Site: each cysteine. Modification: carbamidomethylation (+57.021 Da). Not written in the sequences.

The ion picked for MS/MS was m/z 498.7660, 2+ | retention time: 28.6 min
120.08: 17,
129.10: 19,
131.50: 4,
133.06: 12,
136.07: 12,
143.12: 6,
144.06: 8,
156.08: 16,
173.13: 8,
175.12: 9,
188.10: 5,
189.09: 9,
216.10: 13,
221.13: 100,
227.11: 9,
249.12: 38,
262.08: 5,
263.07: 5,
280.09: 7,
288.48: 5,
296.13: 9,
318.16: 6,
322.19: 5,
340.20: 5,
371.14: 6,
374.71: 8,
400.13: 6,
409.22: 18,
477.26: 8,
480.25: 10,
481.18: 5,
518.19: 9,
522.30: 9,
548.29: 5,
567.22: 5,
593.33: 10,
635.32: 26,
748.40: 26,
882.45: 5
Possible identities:
* TFLSAHIAH - 0.99
Modified residues: none; Chemical formula: C46H69N13O12; Source protein: palmitoyl-protein hydrolase (ath-1, A0A061ACY0); Location: 296-304; Taxon: Caenorhabditis elegans; Measured neutral mass: 995.517 Da
What each peak is: 156.08 [y1+]; 227.11 [y2+]; 340.20 [y3+]; 477.26 [y4+]; 548.29 [y5+]; 635.32 [y6+]; 318.16 [y6++]; 748.40 [y7+]; 374.71 [y7++]; 249.12 [b2+]; 322.19 [y3-H2O+]; 221.13 [a2+]; 296.13 [internal SAH]; 409.22 [internal LSAH]; 120.08 [imm(F)]

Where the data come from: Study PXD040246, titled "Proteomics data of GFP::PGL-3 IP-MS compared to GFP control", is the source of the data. Sampled organism(s): Caenorhabditis elegans. Sample conditions: material: embryos; treatment: heat stress (26 °C); extract: GFP-Trap immunoprecipitation. The proteins were cleaved with trypsin. These are HCD spectra acquired on Orbitrap Exploris 480.